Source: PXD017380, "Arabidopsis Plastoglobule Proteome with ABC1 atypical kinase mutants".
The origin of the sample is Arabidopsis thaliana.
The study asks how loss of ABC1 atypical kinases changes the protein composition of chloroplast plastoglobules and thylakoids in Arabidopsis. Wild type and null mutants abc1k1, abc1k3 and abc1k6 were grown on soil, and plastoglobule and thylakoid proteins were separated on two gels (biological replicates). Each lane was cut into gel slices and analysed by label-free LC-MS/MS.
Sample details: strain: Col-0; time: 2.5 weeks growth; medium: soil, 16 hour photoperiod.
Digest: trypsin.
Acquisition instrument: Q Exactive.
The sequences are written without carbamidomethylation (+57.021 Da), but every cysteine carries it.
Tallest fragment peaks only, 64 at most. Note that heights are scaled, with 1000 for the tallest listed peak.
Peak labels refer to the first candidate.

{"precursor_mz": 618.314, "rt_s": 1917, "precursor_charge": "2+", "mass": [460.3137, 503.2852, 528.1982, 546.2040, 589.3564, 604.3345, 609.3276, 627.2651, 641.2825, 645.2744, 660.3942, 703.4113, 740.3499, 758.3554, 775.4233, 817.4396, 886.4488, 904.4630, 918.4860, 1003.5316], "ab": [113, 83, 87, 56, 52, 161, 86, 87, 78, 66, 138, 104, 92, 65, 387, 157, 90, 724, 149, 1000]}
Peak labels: 460.3137 y4; 589.3564 y5; 660.3942 y6; 775.4233 y7; 886.4488 y8-H2O; 904.4630 y8; 1003.5316 y9
Possible identities:
1. TMVEDAETIVK: 0.99
Mods: none | Matched intensity: 66% | Bond coverage: 6 of 10 | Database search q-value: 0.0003 | Measured neutral mass: 1234.613 Da | Order not fixed by the main ion series: T1-M2, T8-K11
Likely co-fragmented peptide: GIFTNVTSPTAK, 2+, precursor 618.34. Ions: 503.2852 y5; 604.3345 y6; 817.4396 y8; 918.4860 y9